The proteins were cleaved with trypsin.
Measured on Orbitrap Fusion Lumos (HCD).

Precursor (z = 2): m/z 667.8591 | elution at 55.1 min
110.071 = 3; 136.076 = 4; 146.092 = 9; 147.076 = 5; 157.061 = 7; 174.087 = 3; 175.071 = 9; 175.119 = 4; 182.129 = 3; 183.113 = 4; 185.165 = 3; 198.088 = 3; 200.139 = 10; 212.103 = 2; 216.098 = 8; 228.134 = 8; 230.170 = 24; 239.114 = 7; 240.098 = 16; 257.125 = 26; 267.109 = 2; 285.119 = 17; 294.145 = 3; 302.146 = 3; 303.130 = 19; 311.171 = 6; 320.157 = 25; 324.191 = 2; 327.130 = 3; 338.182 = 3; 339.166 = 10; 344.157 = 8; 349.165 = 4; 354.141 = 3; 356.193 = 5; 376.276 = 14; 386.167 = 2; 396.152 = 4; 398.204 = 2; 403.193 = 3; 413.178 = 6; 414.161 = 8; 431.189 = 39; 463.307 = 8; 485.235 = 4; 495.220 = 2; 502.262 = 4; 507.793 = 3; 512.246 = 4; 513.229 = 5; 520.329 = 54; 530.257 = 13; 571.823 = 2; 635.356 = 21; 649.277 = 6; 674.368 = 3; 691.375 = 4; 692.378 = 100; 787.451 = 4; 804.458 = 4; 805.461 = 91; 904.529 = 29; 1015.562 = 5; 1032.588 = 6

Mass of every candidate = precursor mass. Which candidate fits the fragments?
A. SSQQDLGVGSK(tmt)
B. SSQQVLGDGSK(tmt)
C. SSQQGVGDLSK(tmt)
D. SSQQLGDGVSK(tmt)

Candidate B.

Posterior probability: 0.99
Peak assignments: 376.28 (y1+), 463.31 (y2+), 520.33 (y3+), 635.36 (y4+), 692.38 (y5+), 805.46 (y6+), 904.53 (y7+), 1032.59 (y8+), 175.07 (b2+), 303.13 (b3+), 431.19 (b4+), 530.26 (b5+), 674.37 (y5-H2O+), 338.18 (y5-NH3++), 787.45 (y6-H2O+), 1015.56 (y8-NH3+), 507.79 (y8-H2O++), 571.82 (y9-H2O++), 157.06 (b2-H2O+), 285.12 (b3-H2O+), 413.18 (b4-H2O+), 414.16 (b4-NH3+), 512.25 (b5-H2O+), 513.23 (b5-NH3+), 147.08 (a2+), 403.19 (a4+), 502.26 (a5+), 198.09 (internal SQ-H2O), 200.14 (internal QV-CO), 216.10 (internal SQ), 228.13 (internal QV), 257.13 (internal QQ), 344.16 (internal SQQ), 356.19 (internal QQV), 230.17 (tag ion)